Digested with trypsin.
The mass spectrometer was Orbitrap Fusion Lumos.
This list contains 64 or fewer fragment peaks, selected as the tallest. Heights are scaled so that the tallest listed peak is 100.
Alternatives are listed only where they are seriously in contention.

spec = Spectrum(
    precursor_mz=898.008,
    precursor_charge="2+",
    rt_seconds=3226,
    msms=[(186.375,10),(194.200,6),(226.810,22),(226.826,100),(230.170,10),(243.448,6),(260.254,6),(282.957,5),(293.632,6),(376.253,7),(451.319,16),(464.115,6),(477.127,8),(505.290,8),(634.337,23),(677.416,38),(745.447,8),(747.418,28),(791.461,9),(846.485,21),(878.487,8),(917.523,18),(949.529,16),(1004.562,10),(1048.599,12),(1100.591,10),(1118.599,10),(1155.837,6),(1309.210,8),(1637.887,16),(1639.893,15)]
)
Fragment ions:
- 451.32: y1 +K[TMTpro]
- 677.42: y3 +PE
- 791.46: y4 +N
- 878.49: y5 +S
- 949.53: y6 +A
- 1048.60: y7 +V
- 376.25: b1 +[TMTpro]-A
- 505.29: b2 +E
- 634.34: b3 +E
- 747.42: b4 +I
- 846.49: b5 +V
- 917.52: b6 +A
- 1004.56: b7 +S
- 1118.60: b8 +N
- 1100.59: b8-H2O
Candidate peptides:
- [TMTpro]-AEEIVASNPEK[TMTpro]	0.99
Calculated mass: 1794.0020 Da | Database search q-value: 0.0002